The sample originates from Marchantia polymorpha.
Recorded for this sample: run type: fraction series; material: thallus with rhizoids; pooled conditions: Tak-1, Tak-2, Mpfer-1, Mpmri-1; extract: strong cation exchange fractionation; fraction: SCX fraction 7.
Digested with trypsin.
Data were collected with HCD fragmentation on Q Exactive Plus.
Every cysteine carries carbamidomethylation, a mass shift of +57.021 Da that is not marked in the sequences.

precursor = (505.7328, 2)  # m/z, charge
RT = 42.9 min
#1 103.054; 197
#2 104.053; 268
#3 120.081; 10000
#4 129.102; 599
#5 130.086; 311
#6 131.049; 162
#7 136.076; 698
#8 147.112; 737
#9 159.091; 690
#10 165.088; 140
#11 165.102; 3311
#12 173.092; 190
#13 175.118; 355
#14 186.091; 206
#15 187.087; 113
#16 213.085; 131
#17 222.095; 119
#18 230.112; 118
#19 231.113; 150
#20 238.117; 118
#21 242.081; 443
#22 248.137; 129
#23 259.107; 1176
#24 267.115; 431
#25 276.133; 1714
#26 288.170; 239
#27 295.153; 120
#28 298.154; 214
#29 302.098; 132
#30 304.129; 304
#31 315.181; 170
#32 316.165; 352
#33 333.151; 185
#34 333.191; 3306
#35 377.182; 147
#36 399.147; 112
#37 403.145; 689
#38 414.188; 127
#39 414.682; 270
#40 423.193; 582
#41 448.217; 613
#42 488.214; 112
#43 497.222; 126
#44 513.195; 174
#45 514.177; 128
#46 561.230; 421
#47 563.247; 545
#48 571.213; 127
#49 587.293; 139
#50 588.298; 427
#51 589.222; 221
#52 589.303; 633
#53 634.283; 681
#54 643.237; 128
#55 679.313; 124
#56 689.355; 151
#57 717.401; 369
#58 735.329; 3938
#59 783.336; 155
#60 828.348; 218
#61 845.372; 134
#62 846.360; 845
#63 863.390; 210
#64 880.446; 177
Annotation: 120.081 = imm. F, 129.102 = y(1)-H2O, 130.086 = y(1)-NH3, 147.112 = y(1), 159.091 = imm. W, 173.092 = internal-TA, 230.112 = internal-QT, 248.137 = a(2), 259.107 = b(2)-NH3, 276.133 = b(2), 302.098 = internal-ADD, 315.181 = y(2)-H2O, 316.165 = y(2)-NH3, 333.191 = y(2), 377.182 = b(3), 403.145 = internal-TADD, 423.193 = y(7)-H2O++, 448.217 = b(4), 497.222 = p-NH3++, 563.247 = b(5), 634.283 = y(5), 735.329 = y(6), 845.372 = y(7)-H2O, 846.360 = y(7)-NH3, 863.390 = y(7)
Peptide matches:
1. FQTADDWK [99%]
Mods: none | Precursor mass error: +0.5 ppm | Share of listed intensity explained: 70% | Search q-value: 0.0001 | Protein: indole-3-pyruvate monooxygenase (Mp_6g01420, A0AAF6BME2) | Neutral mass: 1009.451 Da